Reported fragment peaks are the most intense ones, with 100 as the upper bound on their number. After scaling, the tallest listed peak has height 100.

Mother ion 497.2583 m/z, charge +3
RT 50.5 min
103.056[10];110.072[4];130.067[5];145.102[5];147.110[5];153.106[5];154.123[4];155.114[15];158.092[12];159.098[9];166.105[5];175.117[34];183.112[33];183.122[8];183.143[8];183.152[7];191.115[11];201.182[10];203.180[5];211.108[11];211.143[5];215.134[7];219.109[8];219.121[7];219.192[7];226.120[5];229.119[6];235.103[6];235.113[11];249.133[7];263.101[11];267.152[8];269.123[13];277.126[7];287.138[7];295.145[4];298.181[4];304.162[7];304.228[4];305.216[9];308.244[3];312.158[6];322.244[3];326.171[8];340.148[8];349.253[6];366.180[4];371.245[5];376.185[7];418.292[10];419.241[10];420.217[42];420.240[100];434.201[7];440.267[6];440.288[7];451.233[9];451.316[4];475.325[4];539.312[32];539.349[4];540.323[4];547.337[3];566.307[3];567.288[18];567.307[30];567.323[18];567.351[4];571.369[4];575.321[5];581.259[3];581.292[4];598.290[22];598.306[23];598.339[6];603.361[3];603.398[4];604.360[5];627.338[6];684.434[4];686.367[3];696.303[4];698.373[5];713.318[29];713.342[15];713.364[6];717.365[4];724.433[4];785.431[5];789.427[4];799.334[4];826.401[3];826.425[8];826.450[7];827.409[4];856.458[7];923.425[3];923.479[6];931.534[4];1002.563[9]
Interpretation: (+304.21)-DFPLDFFER
Chance of being right: 99%
Calculated monoisotopic mass: 1488.7556 Da
Mass error: -1.7 ppm
Peak labels: {"y1-NH3": 158.092, "y1": 175.117, "y3^2+": 226.120, "y2-NH3": 287.138, "y2": 304.162, "internal PLD": 326.171, "internal LDF": 376.185, "b1": 420.240, "y3-NH3": 434.201, "y3": 451.233, "a2": 539.312, "b2": 567.307, "y4": 598.306, "y5-NH3": 696.303, "y5": 713.318, "y6": 826.401, "y7": 923.479}

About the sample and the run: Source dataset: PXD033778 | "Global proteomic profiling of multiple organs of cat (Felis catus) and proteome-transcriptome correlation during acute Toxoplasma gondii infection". Sample from Felis catus. Sample details: time: 7 days post-infection. Enzyme used for proteolysis: trypsin. Instrument of acquisition: TripleTOF 5600.